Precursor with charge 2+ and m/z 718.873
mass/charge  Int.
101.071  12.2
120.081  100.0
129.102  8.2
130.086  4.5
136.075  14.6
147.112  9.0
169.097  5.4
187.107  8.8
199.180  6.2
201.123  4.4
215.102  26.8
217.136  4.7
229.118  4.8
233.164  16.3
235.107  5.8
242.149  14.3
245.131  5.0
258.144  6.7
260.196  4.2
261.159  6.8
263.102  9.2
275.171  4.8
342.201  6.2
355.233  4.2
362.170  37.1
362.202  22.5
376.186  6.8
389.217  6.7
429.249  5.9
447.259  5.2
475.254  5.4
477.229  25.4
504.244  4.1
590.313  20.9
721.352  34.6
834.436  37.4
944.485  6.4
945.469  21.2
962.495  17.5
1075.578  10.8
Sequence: VDFLQLMIDSQK, secure
PTMs: none
Molecular formula: C64H105N15O20S
Theoretical neutral mass: 1435.7381 Da
Matched intensity: 92%
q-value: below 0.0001
Peak annotations:
* 120.081 = imm(F)
* 834.436 = y7
* 362.170 = b3
* 721.352 = y6
* 215.102 = b2
* 477.229 = y4
* 362.202 = y3
* 945.469 = y8-NH3
* 590.313 = y5
* 962.495 = y8
* 233.164 = int FL-CO
* 242.149 = int LQ
* 101.071 = imm(Q)
* 1075.578 = y9
* 263.102 = int DF
* 147.112 = y1
* 187.107 = a2
* 129.102 = y1-H2O
* 376.186 = int DFL
* 261.159 = int FL
* 258.144 = y2-NH3
* 389.217 = int FLQ
* 944.485 = y8-H2O
* 235.107 = int DF-CO
* 475.254 = b4
* 447.259 = a4
* 245.131 = int LM
* 275.171 = y2
* 229.118 = int ID
* 217.136 = int LM-CO
* 130.086 = y1-NH3
* 201.123 = int ID-CO
* 355.233 = int LQL
* 504.244 = int DFLQ

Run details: The sample is from Dicentrarchus labrax. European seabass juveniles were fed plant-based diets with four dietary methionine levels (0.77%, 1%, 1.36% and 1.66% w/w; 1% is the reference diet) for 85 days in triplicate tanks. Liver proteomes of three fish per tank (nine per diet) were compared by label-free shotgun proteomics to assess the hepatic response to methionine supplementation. Sample details: material: liver; time: 85 days of feeding. Proteins were proteolysed with trypsin. Acquired on Q Exactive.